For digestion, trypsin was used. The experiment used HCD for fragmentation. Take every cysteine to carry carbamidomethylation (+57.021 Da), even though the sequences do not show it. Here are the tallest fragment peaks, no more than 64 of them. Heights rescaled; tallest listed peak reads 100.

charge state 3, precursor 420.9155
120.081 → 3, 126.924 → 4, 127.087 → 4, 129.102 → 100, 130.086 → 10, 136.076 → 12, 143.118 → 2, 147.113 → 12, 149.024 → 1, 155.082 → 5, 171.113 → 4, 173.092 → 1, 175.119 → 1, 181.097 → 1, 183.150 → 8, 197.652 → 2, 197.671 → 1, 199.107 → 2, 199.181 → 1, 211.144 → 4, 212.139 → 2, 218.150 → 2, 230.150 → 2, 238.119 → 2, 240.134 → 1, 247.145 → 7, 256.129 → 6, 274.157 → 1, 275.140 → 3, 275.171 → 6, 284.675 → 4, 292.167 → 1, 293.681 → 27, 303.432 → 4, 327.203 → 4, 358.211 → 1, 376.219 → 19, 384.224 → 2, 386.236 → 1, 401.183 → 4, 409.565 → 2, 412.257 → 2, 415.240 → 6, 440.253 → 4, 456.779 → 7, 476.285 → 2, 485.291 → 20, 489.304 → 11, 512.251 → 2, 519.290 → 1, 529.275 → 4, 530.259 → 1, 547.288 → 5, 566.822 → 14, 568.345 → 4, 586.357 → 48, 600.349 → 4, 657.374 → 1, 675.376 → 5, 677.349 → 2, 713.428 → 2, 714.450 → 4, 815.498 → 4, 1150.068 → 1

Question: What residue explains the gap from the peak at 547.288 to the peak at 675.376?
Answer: The gap is 128.088, which matches lysine (K), residue mass 128.095.

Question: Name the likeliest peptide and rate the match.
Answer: KYGPTKPLTGAK, almost certain, 99%

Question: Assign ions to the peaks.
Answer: int. GP-CO at 127.087 | y1-H2O at 129.102 | y1-NH3 at 130.086 | imm Y at 136.076 | y1 at 147.113 | int. GP at 155.082 | int. PT-CO at 171.113 | int. PT-H2O at 181.097 | int. PL-CO at 183.150 | int. PT at 199.107 | int. PL at 211.144 | int. TK-H2O at 212.139 | y2 at 218.150 | int. TK at 230.150 | int. GPT-H2O at 238.119 | int. GPT at 256.129 | b2-H2O at 274.157 | b2-NH3 at 275.140 | y3 at 275.171 | y6-H2O(2+) at 284.675 | b2 at 292.167 | y6(2+) at 293.681 | int. PTK at 327.203 | y4-H2O at 358.211 | y4 at 376.219 | int. GPTK at 384.224 | p-NH3(3+) at 415.240 | int. PLTGA at 440.253 | y9(2+) at 456.779 | y10-H2O(2+) at 476.285 | y10(2+) at 485.291 | y5 at 489.304 | a5 at 519.290 | b5-H2O at 529.275 | b5-NH3 at 530.259 | b5 at 547.288 | y11(2+) at 566.822 | y6-H2O at 568.345 | y6 at 586.357 | b6-H2O at 657.374 | b6 at 675.376 | y7 at 714.450 | y8 at 815.498

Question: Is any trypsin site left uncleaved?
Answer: 1: after K1.

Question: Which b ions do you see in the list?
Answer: b2, b5 and b6.

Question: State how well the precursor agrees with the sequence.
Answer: Theoretical m/z = 420.9152, thus error = +0.7 ppm.

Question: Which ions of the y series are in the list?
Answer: y1, y2, y3, y4, y5, y6, y7, y8, y9, y10 and y11.